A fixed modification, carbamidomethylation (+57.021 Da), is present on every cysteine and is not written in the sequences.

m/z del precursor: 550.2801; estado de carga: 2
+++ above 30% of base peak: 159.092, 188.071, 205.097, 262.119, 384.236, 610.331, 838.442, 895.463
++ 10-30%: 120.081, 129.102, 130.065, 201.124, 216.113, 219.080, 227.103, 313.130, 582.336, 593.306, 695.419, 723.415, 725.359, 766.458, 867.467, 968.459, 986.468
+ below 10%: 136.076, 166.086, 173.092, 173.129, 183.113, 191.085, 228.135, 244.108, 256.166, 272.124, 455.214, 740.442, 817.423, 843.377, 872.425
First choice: LNRPEIDGW (secure)
Modifications: none | Molecular formula: C49H74N14O15 | Precursor error: -0.1 ppm | Intensity explained: 64% | Backbone bonds with an ion: 7 of 8 | Protein match: Cytochrome c oxidase subunit 5A, mitochondrial (cox-5A, P55954) | Protein positions: 52-60 | Order not fixed by the main ion series: P4-E5
Marked peaks: 159.09: W immonium, 205.10: y1+, 227.10: int(PE), 228.14: b2+, 244.11: y2-H2O+, 262.12: y2+, 384.24: b3+, 455.21: int(PEID), 582.34: a5+, 593.31: b5-NH3+, 610.33: b5+, 695.42: a6+, 723.42: b6+, 838.44: b7+, 867.47: a8+, 872.43: y7+, 895.46: b8+, 968.46: y8-H2O+, 986.47: y8+

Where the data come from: Organism: Caenorhabditis elegans. Experimental condition: strain: syp-4::ha(ie29); gfp::cosa-1(meIs8); genotype: HA-tagged SYP-4, GFP-tagged COSA-1; material: meiotic nuclei from germline; time: young adult (48 hours after L1); medium: peptone-enriched nematode growth medium with E. coli OP50; treatment: bait: anti-HA antibody (SYP-4::HA); extract: anti-HA immunoprecipitation, in-gel digestion. The proteins underwent chymotrypsin digestion.